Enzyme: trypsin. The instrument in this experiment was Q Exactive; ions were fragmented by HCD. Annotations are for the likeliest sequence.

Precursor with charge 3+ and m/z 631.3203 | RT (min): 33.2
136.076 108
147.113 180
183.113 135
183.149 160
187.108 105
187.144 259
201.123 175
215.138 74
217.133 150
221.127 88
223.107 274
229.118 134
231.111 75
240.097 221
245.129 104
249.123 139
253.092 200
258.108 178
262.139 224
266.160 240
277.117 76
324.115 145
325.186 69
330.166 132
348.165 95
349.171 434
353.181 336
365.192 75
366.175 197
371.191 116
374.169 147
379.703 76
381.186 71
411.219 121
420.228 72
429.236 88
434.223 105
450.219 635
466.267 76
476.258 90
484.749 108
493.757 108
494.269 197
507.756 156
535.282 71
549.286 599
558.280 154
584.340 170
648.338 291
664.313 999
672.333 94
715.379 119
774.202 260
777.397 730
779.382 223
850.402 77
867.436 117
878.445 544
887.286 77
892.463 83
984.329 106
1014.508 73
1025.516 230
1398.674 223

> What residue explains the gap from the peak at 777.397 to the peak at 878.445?
The peaks are 101.048 apart, matching threonine (T) with residue mass 101.048.

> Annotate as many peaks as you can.
147.113 -> y(1), 262.139 -> y(2), 349.171 -> y(3), 450.219 -> y(4), 549.286 -> y(5), 664.313 -> y(6), 777.397 -> y(7), 878.445 -> y(8), 1025.516 -> y(9), 1398.674 -> y(12), 229.118 -> b(2), 366.175 -> b(3), 494.269 -> b(4), 867.436 -> b(7), 434.223 -> b(7)^2+, 1014.508 -> b(8), 507.756 -> b(8)^2+, 558.280 -> b(9)^2+, 672.333 -> b(11)^2+, 348.165 -> b(3)-H2O, 476.258 -> b(4)-H2O, 850.402 -> b(7)-NH3, 201.123 -> a(2), 187.144 -> internal TL-CO, 215.138 -> internal TL, 217.133 -> internal PF-CO, 221.127 -> internal FT-CO, 231.111 -> internal FT-H2O, 245.129 -> internal PF, 249.123 -> internal FT, 253.092 -> internal N(deam)H, 266.160 -> internal HK, 277.117 -> internal FE, 330.166 -> internal TLD, 374.169 -> internal PFE, 381.186 -> internal N(deam)HK, 429.236 -> internal TLDV

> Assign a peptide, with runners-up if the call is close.
LN(deam)HKPFEFTLDVTSDK, 0.95

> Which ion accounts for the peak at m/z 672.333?
m/z 672.333 is assigned as b(11)^2+, that is, the first 11 residues (LNHKPFEFTLD), charge 2+.

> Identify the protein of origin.
Larval serum protein 2 (Lsp2, Q24388), residues 502 to 517.